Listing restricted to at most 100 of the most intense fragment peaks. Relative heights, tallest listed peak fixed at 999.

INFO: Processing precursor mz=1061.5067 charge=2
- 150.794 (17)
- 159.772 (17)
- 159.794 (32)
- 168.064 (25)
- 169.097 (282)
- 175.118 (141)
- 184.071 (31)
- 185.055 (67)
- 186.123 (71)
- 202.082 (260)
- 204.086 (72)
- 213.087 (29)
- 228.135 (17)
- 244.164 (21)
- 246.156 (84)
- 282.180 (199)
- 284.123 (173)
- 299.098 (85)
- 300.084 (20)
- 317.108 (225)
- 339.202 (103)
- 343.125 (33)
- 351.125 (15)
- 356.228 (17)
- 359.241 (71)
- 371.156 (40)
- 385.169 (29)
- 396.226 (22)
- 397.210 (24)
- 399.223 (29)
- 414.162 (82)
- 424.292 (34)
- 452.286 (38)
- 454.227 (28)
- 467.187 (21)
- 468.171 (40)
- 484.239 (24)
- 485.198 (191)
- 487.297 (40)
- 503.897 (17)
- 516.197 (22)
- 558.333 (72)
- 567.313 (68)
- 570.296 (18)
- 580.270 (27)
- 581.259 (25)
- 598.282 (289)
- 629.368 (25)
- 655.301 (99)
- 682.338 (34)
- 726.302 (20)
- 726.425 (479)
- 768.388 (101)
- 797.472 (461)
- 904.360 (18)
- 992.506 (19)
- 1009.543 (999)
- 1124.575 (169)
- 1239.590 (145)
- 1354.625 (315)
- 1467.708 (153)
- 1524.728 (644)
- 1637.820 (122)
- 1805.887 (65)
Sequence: NSDPALGLDDDPDAPAAQLAR [0.99]
Molecular formula: C88H140N26O35 | Calculated monoisotopic mass: 2120.9974 Da | Precursor error: +0.7 ppm | Cleavages seen: 18 of 20 | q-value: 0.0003 | Taxon: Homo sapiens | Measured neutral mass: 2120.999 Da | Residues whose order the peaks leave open: N1-S2, P12-D13
Ion assignments: 169.097 -> internal-PA, 175.118 -> y1, 184.071 -> b2-H2O, 185.055 -> b2-NH3, 202.082 -> b2, 213.087 -> internal-DP, 246.156 -> y2, 282.180 -> internal-PAL, 284.123 -> internal-DPA, 299.098 -> b3-H2O, 300.084 -> b3-NH3, 317.108 -> b3, 339.202 -> internal-PALG, 359.241 -> y3, 371.156 -> internal-SDPA, 397.210 -> internal-DPAL, 399.223 -> internal-LGLD, 414.162 -> b4, 452.286 -> internal-PALGL, 467.187 -> b5-H2O, 468.171 -> b5-NH3, 485.198 -> b5, 487.297 -> y4, 558.333 -> y5, 567.313 -> internal-PALGLD, 580.270 -> b6-H2O, 581.259 -> b6-NH3, 598.282 -> b6, 629.368 -> y6, 655.301 -> b7, 726.425 -> y7, 768.388 -> b8, 797.472 -> y8, 992.506 -> y10-NH3, 1009.543 -> y10, 1124.575 -> y11, 1239.590 -> y12, 1354.625 -> y13, 1467.708 -> y14, 1524.728 -> y15, 1637.820 -> y16, 1805.887 -> y18

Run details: Organism(s): Homo sapiens. Sample conditions: material: cerebrospinal fluid. The peptides result from digestion with trypsin. Instrument | Q Exactive. The software merged each recognised isotope cluster into one peak at charge 1.